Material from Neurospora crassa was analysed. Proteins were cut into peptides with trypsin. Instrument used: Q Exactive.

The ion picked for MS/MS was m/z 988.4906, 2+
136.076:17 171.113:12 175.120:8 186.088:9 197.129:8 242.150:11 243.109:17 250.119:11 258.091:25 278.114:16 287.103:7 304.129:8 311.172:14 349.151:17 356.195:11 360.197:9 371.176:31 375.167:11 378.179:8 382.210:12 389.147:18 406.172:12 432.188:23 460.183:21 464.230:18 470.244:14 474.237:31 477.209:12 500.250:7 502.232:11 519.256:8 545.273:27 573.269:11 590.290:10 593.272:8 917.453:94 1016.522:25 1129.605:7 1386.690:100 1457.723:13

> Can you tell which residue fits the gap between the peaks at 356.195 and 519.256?
The observed gap, 163.061, agrees with the residue mass of tyrosine (Y), 163.063.

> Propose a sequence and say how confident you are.
LGANYAPC[Carbamidomethyl]IVPQVEAMSR 0.99

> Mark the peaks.
| m/z | ion |
|---|---|
| 175.120 | y(1) |
| 464.230 | y(4) |
| 593.272 | y(5) |
| 917.453 | y(8) |
| 1016.522 | y(9) |
| 1129.605 | y(10) |
| 1386.690 | y(12) |
| 1457.723 | y(13) |
| 171.113 | b(2) |
| 242.150 | b(3) |
| 356.195 | b(4) |
| 519.256 | b(5) |
| 590.290 | b(6) |
| 500.250 | y(9)-NH3++ |
| 502.232 | b(5)-NH3 |
| 573.269 | b(6)-NH3 |
| 186.088 | internal AN |
| 197.129 | internal VP |
| 243.109 | internal GAN |
| 250.119 | internal NY-CO |
| 258.091 | internal PC[Carbamidomethyl] |
| 278.114 | internal NY |
| 349.151 | internal ANY |
| 371.176 | internal PC[Carbamidomethyl]I |
| 406.172 | internal GANY |
| 470.244 | internal PC[Carbamidomethyl]IV |
| 136.076 | Imm-Y |

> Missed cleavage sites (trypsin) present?
No missed sites.

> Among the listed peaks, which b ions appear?
b2, b3, b4, b5 and b6.

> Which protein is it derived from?
Branched-chain-amino-acid aminotransferase (ilv-6, Q7S699), residues 236 to 253.

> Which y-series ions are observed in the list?
y1, y4, y5, y8, y9, y10, y12 and y13.